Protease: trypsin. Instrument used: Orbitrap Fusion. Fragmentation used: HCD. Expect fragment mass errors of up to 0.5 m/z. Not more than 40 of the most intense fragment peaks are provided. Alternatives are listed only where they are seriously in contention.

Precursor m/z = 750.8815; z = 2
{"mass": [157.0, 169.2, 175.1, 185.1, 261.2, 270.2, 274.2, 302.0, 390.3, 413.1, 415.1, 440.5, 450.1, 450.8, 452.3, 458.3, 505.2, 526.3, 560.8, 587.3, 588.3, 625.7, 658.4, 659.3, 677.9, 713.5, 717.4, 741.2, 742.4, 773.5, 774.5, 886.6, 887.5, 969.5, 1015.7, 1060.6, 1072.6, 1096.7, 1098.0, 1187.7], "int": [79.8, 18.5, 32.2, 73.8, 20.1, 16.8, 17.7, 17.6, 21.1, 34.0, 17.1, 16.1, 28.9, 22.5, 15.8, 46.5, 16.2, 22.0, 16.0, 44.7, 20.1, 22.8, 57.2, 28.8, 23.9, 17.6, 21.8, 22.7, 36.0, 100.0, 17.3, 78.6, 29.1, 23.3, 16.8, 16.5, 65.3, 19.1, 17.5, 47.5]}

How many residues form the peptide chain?
It has 14 residues.

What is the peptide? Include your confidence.
ALEDGELDAEAIVR, 99%

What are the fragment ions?
  157.0 a2 or y1-H2O
  175.1 y1
  185.1 b2
  274.2 y2
  458.3 y4
  587.3 y5
  588.3 y5 iso1
  658.4 y6
  659.3 y6 iso1
  773.5 y7
  774.5 y7 iso1
  886.6 y8
  887.5 y8 iso1
  1015.7 y9
  1072.6 y10
  1187.7 y11